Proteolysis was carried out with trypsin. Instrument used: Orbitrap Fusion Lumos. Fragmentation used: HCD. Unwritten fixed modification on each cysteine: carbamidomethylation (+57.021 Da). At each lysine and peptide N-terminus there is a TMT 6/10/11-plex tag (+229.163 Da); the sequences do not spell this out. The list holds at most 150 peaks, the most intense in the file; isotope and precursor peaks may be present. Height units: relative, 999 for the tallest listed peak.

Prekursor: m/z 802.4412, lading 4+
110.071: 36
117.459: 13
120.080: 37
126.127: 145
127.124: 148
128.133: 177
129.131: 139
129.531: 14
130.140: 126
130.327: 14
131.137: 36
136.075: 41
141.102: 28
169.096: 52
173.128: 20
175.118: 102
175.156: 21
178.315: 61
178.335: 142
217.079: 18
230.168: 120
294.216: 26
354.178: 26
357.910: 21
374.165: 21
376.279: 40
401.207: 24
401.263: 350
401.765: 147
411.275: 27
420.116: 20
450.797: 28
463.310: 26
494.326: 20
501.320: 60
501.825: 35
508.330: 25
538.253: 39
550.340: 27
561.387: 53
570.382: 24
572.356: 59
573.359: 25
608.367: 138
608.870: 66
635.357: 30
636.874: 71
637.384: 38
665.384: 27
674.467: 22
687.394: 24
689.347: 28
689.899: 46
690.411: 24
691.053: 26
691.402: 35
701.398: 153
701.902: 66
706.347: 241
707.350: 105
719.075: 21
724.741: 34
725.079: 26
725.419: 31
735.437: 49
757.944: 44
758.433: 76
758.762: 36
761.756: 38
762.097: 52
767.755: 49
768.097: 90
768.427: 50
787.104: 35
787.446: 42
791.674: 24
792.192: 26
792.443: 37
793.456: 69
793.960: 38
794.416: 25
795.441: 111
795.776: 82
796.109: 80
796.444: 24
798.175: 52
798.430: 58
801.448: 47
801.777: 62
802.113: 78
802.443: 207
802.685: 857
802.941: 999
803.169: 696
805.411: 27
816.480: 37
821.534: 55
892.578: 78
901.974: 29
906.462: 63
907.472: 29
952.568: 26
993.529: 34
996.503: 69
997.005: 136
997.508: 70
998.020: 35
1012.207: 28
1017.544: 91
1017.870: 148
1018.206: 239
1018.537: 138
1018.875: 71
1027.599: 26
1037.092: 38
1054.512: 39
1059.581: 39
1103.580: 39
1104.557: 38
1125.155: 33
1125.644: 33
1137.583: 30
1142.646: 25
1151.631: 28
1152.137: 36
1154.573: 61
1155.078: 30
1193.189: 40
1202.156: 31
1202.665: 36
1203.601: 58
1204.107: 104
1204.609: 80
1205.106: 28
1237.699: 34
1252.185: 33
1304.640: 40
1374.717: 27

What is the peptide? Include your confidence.
KVN[Deamidated]VTVDYIRPASPATETVPAFSER
Confidence in the match: 98%

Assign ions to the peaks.
120.080 (Imm-F), 126.127 (reporter ion), 127.124 (reporter ion), 128.133 (reporter ion), 129.131 (reporter ion), 130.140 (reporter ion), 131.137 (reporter ion), 136.075 (Imm-Y), 175.118 (y1+), 230.168 (tag ion), 294.216 (b1++), 374.165 (y3-NH3+), 401.263 (b3++), 401.765 (b3++ iso1), 450.797 (b4++), 501.320 (b5++), 501.825 (b5++ iso1), 538.253 (y4+), 608.367 (b7++), 608.870 (b7++ iso1), 689.899 (b8++), 706.347 (y6+), 707.350 (y6+ iso1), 724.741 (b16+++), 725.079 (b16+++ iso1), 725.419 (b16+++ iso2), 767.755 (b17+++), 798.175 (prec-NH3++++), 798.430 (prec-NH3++++ iso1), 805.411 (y7+), 906.462 (y8+), 907.472 (y8+ iso1), 996.503 (y18++), 997.005 (y18++ iso1), 997.508 (y18++ iso2), 1203.601 (y22++), 1204.107 (y22++ iso1), 1204.609 (y22++ iso2), 1205.106 (y22++ iso3), 1304.640 (y12+)

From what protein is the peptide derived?
Staphylococcal nuclease domain-containing protein 1 (SND1, Q7KZF4), residues 414 to 438.

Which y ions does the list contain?
y1, y4, y6, y7, y8, y12, y18 and y22.